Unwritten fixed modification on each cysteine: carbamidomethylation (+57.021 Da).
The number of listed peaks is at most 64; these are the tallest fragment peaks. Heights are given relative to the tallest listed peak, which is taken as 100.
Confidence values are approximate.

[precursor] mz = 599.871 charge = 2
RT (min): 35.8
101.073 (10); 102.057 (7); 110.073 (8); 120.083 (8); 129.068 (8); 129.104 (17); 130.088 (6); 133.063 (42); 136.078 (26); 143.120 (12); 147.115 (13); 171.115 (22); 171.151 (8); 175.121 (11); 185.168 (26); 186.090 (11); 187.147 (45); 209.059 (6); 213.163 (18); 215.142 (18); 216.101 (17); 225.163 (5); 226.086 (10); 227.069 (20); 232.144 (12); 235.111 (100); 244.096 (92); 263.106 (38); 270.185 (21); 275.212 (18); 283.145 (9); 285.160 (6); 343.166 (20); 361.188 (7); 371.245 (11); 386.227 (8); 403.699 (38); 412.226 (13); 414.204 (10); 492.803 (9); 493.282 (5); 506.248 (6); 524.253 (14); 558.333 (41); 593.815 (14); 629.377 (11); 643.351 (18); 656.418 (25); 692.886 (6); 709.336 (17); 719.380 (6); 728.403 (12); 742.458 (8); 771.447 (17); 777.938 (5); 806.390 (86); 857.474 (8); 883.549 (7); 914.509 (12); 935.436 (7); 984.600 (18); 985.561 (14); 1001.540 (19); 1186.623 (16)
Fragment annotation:
mz,ion
147.115,y1 +K
275.212,y2 +K
656.418,y6
883.549,y8 +NL
984.600,y9 +T
492.803,y9²⁺
215.142,b2 +TL
129.104,y1-H2O
130.088,y1-NH3
412.226,b4-H2O
187.147,a2
Best hit: TLTNLPNGLKK
Conf.: very likely, 90%
PTMs: none | Calculated mass: 1197.7081 Da | Backbone bonds with an ion: 5 of 10 | Species: Carnobacterium divergens | Observed mass: 1197.727 Da
Likely interfering peptide: DFEPGQYEGR (2+), giving y1 175.121, y2 232.144, b2 263.106, y3 361.188, y4 524.253, y6 709.336, y7 806.390, y8 935.436

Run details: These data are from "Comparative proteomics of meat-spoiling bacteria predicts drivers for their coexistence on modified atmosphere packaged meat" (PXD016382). The sample: material: bacterial cells; medium: meat simulation medium; time: exponential growth phase. The peptides result from digestion with trypsin. Note that the data were acquired on Q Exactive HF-X with HCD fragmentation.